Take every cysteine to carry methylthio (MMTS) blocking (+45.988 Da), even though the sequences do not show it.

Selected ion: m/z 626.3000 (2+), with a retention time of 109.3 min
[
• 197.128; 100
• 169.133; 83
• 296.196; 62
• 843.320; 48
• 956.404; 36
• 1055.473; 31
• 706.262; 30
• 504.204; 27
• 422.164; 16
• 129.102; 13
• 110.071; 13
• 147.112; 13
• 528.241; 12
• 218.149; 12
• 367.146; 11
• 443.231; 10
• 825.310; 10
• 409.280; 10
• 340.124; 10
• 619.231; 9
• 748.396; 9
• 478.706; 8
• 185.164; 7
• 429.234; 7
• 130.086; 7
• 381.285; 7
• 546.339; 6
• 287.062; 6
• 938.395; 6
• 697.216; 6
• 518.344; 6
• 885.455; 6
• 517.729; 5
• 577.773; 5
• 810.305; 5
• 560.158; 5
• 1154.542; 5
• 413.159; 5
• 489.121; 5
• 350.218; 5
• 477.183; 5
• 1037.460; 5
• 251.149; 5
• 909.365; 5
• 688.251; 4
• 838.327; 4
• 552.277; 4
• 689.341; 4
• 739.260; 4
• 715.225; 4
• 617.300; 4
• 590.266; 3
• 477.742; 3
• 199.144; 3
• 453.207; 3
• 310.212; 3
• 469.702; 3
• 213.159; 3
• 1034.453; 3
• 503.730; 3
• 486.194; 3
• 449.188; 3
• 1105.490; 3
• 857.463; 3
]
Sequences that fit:
1) PVVLHSDHCAK (high, 99%)
Modifications: only the fixed ones
Elemental formula: C53H86N16O15S2
Calculated mass: 1250.5900 Da
Bonds covered: 10 of 10
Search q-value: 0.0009
Taxon: Saccharomyces cerevisiae
Precursor neutral mass: 1250.585 Da
Cleavage: one end was not made by the enzyme
Stretches of unproven order: none
Marked peaks: 147.112: y_1, 218.149: y_2, 367.146: y_3, 504.204: y_4, 619.231: y_5, 706.262: y_6, 843.320: y_7, 422.164: y_7(2+), 956.404: y_8, 478.706: y_8(2+), 1055.473: y_9, 528.241: y_9(2+), 1154.542: y_10, 577.773: y_10(2+), 197.128: b_2, 296.196: b_3, 409.280: b_4, 546.339: b_5, 748.396: b_7, 885.455: b_8, 443.231: b_8(2+), 1034.453: b_9, 517.729: b_9(2+), 1105.490: b_10, 129.102: y_1-H2O, 130.086: y_1-NH3, 486.194: y_4-H2O, 688.251: y_6-H2O, 825.310: y_7-H2O, 413.159: y_7-H2O(2+), 938.395: y_8-H2O, 469.702: y_8-H2O(2+), 1037.460: y_9-H2O, 169.133: a_2, 381.285: a_4, 518.344: a_5, 857.463: a_8, 617.300: precursor-H2O(2+), 185.164: int(VL-CO), 199.144: int(VV), 213.159: int(VL), 251.149: int(LH), 287.062: int(HC), 340.124: int(HSD), 350.218: int(VLH), 453.207: int(LHSD), 477.183: int(HSDH), 489.121: int(SDHC), 110.071: H immonium

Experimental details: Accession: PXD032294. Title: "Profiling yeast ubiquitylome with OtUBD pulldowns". The sample was prepared from Saccharomyces cerevisiae. Conditions of this sample: material: whole cell lysate, affinity pulldown eluate; medium: YPD; time: mid-exponential phase. Proteolysis: trypsin. Analysis was carried out on Q Exactive.